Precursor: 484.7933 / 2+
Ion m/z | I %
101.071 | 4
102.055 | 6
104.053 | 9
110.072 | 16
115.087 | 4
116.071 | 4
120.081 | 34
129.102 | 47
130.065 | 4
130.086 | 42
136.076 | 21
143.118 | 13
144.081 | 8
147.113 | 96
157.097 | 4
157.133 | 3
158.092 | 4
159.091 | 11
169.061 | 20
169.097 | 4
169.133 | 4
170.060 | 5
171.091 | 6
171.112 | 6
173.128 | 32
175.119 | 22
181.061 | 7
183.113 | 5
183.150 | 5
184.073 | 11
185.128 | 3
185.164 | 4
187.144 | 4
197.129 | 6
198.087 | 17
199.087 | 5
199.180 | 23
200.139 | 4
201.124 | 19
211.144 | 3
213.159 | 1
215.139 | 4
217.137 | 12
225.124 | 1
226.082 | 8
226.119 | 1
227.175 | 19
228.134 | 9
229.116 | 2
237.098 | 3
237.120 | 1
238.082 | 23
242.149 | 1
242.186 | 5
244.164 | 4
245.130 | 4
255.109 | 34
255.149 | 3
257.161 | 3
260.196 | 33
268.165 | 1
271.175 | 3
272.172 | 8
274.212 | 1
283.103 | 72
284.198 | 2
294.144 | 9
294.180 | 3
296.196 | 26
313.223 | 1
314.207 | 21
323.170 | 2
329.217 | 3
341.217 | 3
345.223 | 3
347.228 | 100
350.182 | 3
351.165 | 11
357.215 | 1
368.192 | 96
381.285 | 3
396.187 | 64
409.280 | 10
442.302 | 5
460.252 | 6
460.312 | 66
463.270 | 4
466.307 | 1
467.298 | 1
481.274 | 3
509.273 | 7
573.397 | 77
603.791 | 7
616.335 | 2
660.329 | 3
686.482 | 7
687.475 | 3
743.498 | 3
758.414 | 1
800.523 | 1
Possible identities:
* [Gln->pyro-Glu]-QGGGLLISIK - high, 99%
Modifications: cyclisation to pyroglutamate on the N-terminus
Bond coverage: 8 of 9
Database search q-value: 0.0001
Observed mass: 967.572 Da
Order not fixed by the main ion series: Q1-G2
Labelled peaks:
| m/z | ion |
|---|---|
| 347.23 | y3+ |
| 368.19 | a5+ |
| 147.11 | y1+ |
| 573.40 | y5+ |
| 283.10 | b4+ |
| 460.31 | y4+ |
| 396.19 | b5+ |
| 129.10 | y1-H2O+ |
| 130.09 | y1-NH3+ |
| 255.11 | a4+ |
| 260.20 | y2+ |
| 173.13 | internal-IS-CO |
| 296.20 | internal-LIS-H2O |
| 199.18 | internal-LL-CO |
| 314.21 | internal-LIS |
| 169.06 | b2+ |
| 227.18 | internal-LL |
| 201.12 | internal-IS |
| 198.09 | a3+ |
| 143.12 | internal-GL-CO |
| 228.13 | internal-GGL |
| 226.08 | b3+ |
| 509.27 | b6+ |
| 686.48 | y6+ |
| 171.11 | internal-GL |
| 242.19 | y2-H2O+ |
| 442.30 | y4-H2O+ |
| 183.11 | internal-IS-H2O |
| 101.07 | Q immonium |
| 329.22 | y3-H2O+ |
| 341.22 | internal-GGLL |
| 743.50 | y7+ |
| 481.27 | a6+ |
| 284.20 | internal-GLL |
| 800.52 | y8+ |

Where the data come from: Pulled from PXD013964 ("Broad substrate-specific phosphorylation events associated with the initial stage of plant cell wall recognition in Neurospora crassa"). In terms of species, the sample is from Neurospora crassa. Protein cleavage by trypsin. Mass spectrometer: Q Exactive.